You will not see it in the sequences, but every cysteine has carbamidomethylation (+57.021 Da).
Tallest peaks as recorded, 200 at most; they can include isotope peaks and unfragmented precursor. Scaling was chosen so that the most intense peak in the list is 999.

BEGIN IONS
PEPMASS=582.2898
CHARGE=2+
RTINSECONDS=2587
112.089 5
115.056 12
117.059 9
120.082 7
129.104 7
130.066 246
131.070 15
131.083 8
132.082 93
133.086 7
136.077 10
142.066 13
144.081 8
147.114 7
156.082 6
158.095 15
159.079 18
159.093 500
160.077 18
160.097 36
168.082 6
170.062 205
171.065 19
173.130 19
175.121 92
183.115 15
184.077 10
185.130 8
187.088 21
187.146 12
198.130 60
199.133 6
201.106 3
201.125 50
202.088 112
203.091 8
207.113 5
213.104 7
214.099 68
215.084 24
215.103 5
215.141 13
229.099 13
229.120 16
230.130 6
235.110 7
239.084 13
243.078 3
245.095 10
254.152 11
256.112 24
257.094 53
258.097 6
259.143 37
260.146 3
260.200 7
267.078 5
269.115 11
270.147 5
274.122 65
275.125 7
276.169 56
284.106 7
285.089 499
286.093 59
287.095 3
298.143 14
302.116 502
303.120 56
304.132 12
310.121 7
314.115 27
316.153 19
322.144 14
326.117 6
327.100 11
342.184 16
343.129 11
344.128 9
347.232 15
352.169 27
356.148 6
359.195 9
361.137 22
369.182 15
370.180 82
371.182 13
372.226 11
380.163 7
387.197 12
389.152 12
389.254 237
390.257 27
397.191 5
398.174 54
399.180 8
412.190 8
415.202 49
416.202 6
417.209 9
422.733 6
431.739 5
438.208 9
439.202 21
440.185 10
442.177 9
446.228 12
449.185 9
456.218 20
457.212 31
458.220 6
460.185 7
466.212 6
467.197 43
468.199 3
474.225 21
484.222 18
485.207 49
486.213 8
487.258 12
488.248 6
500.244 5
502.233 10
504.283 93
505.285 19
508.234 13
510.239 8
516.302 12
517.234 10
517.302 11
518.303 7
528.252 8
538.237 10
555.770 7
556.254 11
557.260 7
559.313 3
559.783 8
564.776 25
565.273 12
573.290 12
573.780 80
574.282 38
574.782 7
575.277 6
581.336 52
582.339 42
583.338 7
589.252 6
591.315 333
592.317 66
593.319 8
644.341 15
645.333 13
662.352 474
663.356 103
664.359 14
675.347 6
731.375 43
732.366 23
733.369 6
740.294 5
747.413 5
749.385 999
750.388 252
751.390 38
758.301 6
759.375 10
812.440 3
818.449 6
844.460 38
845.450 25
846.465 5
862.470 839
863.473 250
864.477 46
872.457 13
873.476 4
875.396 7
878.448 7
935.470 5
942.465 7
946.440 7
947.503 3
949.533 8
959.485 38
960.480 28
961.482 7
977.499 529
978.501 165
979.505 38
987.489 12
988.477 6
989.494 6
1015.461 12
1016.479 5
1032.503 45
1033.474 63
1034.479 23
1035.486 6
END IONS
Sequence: WN(+0.98)LSASDITR
Conf.: 0.99
Modified residues: deamidation on N2
Molecular formula: C50H78N14O18
Monoisotopic mass: 1162.5619 Da
Bond coverage: 9 of 9
Taxon: Homo sapiens
Order not shown by the fragments: none
Matched peaks:
112.089: imm. R-NH3
131.083: internal-SA-CO
158.095: y1-NH3
159.079: internal-SA
159.093: imm. W
160.097: imm. W+i
173.130: internal-LS-CO
175.121: y1
183.115: internal-LS-H2O
187.146: internal-IT-CO
201.125: internal-LS
215.141: internal-IT
229.120: internal-N(+0.98)L
259.143: y2-NH3
260.146: y2-NH3+i
274.122: a2
275.125: a2+i
276.169: y2
284.106: b2-H2O
285.089: b2-NH3
286.093: b2-NH3+i
287.095: b2-NH3+2i
298.143: internal-N(+0.98)LS-H2O
302.116: b2
303.120: b2+i
316.153: internal-N(+0.98)LS
359.195: internal-LSAS
361.137: internal-SASD
372.226: y3-NH3
389.254: y3
390.257: y3+i
397.191: b3-H2O
398.174: b3-NH3
399.180: b3-NH3+i
415.202: b3
416.202: b3+i
422.733: y8-H2O²⁺
431.739: y8²⁺
484.222: b4-H2O
485.207: b4-NH3
486.213: b4-NH3+i
487.258: y4-NH3
502.233: b4
504.283: y4
505.285: y4+i
573.290: prec-H2O²⁺
573.780: prec-NH3²⁺
574.282: prec-NH3²⁺+i
574.782: prec-NH3²⁺+2i
591.315: y5
592.317: y5+i
593.319: y5+2i
644.341: y6-H2O
662.352: y6
663.356: y6+i
664.359: y6+2i
731.375: y7-H2O
732.366: y7-NH3
733.369: y7-NH3+i
749.385: y7
750.388: y7+i
751.390: y7+2i
758.301: b7-NH3
844.460: y8-H2O
845.450: y8-NH3
862.470: y8
863.473: y8+i
864.477: y8+2i
959.485: y9-H2O
960.480: y9-H2O+i
961.482: y9-H2O+2i
977.499: y9
978.501: y9+i
979.505: y9+2i

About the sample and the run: This one is from Homo sapiens. Digested with trypsin. The method of fragmentation was HCD.